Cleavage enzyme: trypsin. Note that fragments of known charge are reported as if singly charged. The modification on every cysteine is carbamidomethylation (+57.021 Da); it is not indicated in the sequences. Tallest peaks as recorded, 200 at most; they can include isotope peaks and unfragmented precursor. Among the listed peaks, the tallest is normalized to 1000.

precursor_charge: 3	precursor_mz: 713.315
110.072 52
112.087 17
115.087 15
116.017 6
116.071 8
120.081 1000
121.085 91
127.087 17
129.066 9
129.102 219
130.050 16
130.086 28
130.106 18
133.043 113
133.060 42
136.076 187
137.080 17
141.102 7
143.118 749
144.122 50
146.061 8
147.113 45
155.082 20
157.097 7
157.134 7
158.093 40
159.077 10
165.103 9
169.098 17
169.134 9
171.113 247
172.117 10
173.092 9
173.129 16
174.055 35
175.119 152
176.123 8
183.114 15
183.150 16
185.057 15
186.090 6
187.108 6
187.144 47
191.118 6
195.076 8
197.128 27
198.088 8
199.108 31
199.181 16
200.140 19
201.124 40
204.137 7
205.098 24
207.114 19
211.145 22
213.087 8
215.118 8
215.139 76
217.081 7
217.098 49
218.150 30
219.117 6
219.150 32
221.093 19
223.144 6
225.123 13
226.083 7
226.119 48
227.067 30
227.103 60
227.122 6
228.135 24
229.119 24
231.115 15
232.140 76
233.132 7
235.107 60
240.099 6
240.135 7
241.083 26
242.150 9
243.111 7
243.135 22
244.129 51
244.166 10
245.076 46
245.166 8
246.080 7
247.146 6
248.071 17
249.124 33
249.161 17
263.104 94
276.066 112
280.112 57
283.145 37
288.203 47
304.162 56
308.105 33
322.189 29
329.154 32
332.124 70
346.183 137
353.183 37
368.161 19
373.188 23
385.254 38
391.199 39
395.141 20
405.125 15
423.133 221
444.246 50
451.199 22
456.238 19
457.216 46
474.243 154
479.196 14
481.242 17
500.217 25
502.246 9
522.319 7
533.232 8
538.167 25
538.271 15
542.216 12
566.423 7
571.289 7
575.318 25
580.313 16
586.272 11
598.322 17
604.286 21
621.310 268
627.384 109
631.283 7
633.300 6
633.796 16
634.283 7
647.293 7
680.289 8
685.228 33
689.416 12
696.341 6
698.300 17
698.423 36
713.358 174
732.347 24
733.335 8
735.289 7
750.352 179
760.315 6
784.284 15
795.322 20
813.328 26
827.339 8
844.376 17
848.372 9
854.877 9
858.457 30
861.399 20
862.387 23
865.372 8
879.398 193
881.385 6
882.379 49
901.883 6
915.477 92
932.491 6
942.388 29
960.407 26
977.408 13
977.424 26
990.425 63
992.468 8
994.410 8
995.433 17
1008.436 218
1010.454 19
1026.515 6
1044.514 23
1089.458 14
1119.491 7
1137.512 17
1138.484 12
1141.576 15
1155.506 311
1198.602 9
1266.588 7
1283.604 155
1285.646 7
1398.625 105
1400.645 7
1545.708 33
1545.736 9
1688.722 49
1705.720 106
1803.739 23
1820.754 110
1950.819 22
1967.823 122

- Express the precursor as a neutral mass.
  Mass (neutral) 2136.923 Da, computed as (m/z − 1.00728) × 3.

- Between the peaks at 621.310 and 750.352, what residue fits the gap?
  The interval measures 129.042 and matches glutamate (E), residue mass 129.043.

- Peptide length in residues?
  Residues: 17.

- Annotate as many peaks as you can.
  y1 +R (175.119), y2 +G (232.140), y3 +N (346.183), y4 +Q (474.243), y5 +F (621.310), y6 +E (750.352), y7 +E (879.398), y8 +E (1008.436), y9 +F (1155.506), y10 +K (1283.604), y11 +D (1398.625), y12 +F (1545.708), y13 +C (1705.720), y14 +D (1820.754), y15 +F (1967.823), b2 +AV (171.113), y1-NH3 (158.093), y3-NH3 (329.154), y4-H2O (456.238), y4-NH3 (457.216), y5-NH3 (604.286), y6-H2O (732.347), y8-H2O (990.425), y9-NH3 (1138.484), y10-H2O(2+) (633.300), y10-NH3(2+) (633.796), y14-NH3 (1803.739), y14-H2O(2+) (901.883), a2 (143.118), internal QN-CO (215.118), internal VF-CO (219.150), internal FD-CO (235.107), internal QN (243.111), internal DK (244.129), internal VF (247.146), internal DC-CO (248.071), internal FD (263.104), internal DC (276.066), internal CF-CO (280.112), internal CF (308.105), internal FDK (391.199), internal FDC (423.133), internal DCFD (538.167), internal FDKF (538.271), immonium R-NH3 (112.087), immonium F (120.081), immonium C(cam) (133.043), immonium F M+1 (121.085), a2 M+1 (144.122), b2 M+1 (172.117), y1 M+1 (176.123)

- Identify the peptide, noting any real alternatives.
  AVFDCFDKFEEEFQNGR (very high)

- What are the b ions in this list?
  b2.